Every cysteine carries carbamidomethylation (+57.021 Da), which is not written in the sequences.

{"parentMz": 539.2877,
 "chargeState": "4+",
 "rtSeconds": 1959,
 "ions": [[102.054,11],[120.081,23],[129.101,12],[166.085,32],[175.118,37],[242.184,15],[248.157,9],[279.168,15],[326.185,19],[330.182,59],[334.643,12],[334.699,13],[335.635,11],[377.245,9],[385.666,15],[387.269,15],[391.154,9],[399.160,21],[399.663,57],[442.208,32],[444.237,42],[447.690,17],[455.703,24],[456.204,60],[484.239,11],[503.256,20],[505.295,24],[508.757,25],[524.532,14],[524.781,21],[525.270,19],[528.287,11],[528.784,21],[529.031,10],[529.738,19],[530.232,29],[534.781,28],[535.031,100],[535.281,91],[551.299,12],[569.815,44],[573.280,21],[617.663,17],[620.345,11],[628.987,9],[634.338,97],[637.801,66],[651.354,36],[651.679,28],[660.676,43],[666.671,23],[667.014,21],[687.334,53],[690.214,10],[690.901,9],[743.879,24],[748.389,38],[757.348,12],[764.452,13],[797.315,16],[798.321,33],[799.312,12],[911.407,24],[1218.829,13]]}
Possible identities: {"NRRIQLVEEELDRAQER": "confident"}
Measured neutral mass: 2153.122 Da
Identified fragments:
mz,ion
102.054,E immonium
175.118,y1
326.185,b5-NH3 2+
330.182,y5 2+
334.699,b5 2+
444.237,y7 2+
503.256,y4
505.295,b8 2+
508.757,y8 2+
534.781,parent-H2O 4+
535.031,parent-NH3 4+
535.281,parent-NH3 4+ isotope
551.299,b13 3+
569.815,b9 2+
573.280,y9 2+
617.663,b15 3+
634.338,b10 2+
637.801,y10 2+
660.676,b16 3+
687.334,y11 2+
743.879,y12 2+
748.389,b12 2+
757.348,y6-NH3
764.452,b6-NH3

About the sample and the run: The sample is from Homo sapiens. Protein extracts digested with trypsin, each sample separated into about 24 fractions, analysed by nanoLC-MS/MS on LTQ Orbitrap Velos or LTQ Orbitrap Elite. Fragment ions were generated by HCD.